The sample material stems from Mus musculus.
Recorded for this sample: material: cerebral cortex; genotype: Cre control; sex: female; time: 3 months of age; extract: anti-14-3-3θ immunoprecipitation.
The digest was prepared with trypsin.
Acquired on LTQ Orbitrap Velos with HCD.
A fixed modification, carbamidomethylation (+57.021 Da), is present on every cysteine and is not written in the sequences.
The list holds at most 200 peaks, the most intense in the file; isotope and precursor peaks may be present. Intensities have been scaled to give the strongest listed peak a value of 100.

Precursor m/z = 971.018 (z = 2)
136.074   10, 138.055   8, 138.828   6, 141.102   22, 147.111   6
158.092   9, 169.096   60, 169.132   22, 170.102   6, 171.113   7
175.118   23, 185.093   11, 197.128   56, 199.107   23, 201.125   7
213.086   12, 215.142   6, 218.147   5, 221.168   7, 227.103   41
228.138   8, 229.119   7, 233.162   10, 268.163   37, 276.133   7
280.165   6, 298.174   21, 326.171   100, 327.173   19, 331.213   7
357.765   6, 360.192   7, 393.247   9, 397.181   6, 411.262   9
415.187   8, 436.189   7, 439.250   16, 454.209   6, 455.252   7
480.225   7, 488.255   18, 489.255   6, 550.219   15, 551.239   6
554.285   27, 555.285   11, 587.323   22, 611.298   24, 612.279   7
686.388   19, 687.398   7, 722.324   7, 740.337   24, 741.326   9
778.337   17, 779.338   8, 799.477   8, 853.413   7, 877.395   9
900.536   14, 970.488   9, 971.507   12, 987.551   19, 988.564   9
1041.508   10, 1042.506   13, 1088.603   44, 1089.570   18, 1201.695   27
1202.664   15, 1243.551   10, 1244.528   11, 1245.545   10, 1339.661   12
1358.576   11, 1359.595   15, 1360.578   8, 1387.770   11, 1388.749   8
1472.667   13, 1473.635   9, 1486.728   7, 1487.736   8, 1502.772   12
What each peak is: 326.171 [b3], 197.128 [b2], 1088.603 [y10], 1201.695 [y11], 554.285 [b5], 740.337 [b7], 611.298 [b6], 175.118 [y1], 169.132 [a2], 587.323 [y5], 298.174 [a3], 327.173 [b3 iso1], 987.551 [y9], 686.388 [y6], 488.255 [y4], 439.250 [b4], 900.536 [y8], 1042.506 [b10 iso1], 1502.772 [y14], 1387.770 [y13], 555.285 [b5 iso1], 1041.508 [b10], 158.092 [y1-NH3], 799.477 [y7], 853.413 [b8], 229.119 [internal LD], 722.324 [b7-H2O], 201.125 [internal LD-CO], 360.192 [y3], 489.255 [y4 iso1]
Likeliest peptide: (+26.02)-LGELDGEITSTLVVQQGR
Estimated probability: 0.90
PTMs: an acetaldehyde adduct on the N-terminus
Monoisotopic mass: 1940.0215 Da
Matched intensity: 49%
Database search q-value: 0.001
Organism: Mus musculus